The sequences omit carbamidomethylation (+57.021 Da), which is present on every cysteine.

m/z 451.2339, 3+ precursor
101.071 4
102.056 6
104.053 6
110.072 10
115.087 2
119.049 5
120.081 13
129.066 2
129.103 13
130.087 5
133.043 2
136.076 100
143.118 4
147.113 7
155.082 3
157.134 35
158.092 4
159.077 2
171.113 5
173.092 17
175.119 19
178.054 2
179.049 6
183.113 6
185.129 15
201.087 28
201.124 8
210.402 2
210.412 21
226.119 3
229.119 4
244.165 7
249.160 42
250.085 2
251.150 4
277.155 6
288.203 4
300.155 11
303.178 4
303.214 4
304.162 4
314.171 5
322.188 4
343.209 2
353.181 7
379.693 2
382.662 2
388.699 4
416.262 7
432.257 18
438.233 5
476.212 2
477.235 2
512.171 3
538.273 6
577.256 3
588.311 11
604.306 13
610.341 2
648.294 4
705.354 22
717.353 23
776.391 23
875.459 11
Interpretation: YLAEVATGDERK
Probability: 0.99
Mods: none | Formula: C58H94N16O21 | Mass error: +1.4 ppm | Matched intensity: 69% | Order not fixed by the main ion series: Y1-L2, A3-E4, G8-D9
Peak labels:
101.071 4 ?
102.056 6 E immonium
104.053 6 ?
110.072 10 ?
115.087 2 ?
119.049 5 ?
120.081 13 ?
129.066 2 ?
129.103 13 y1-H2O
130.087 5 y1-NH3
133.043 2 ?
136.076 100 Y immonium
143.118 4 int(VA-CO)
147.113 7 y1
155.082 3 int(AT-H2O)
157.134 35 int(LA-CO)
158.092 4 ?
159.077 2 int(TG)
171.113 5 int(VA)
173.092 17 int(AT)
175.119 19 ?
178.054 2 ?
179.049 6 ?
183.113 6 ?
185.129 15 int(LA)
201.087 28 int(AE)
201.124 8 int(EV-CO)
210.402 2 ?
210.412 21 ?
226.119 3 ?
229.119 4 int(EV)
244.165 7 ?
249.160 42 a2
250.085 2 ?
251.150 4 ?
277.155 6 b2
288.203 4 ?
300.155 11 int(AEV)
303.178 4 ?
303.214 4 y2
304.162 4 ?
314.171 5 int(LAE)
322.188 4 ?
343.209 2 ?
353.181 7 y6 2+
379.693 2 y7-H2O 2+
382.662 2 ?
388.699 4 y7 2+
416.262 7 ?
432.257 18 y3
438.233 5 y8 2+
476.212 2 ?
477.235 2 b4
512.171 3 ?
538.273 6 y10 2+
577.256 3 ?
588.311 11 ?
604.306 13 y5
610.341 2 ?
648.294 4 ?
705.354 22 y6
717.353 23 ?
776.391 23 y7
875.459 11 y8

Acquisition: Species: Macrostomum lignano. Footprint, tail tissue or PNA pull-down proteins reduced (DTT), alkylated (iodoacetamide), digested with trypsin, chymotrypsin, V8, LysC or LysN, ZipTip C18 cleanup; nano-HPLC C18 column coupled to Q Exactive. Conditions of this sample: strain: DV1; material: tail tissue; extract: deglycosylated. Digestion was done with trypsin. Instrument: Q Exactive, HCD.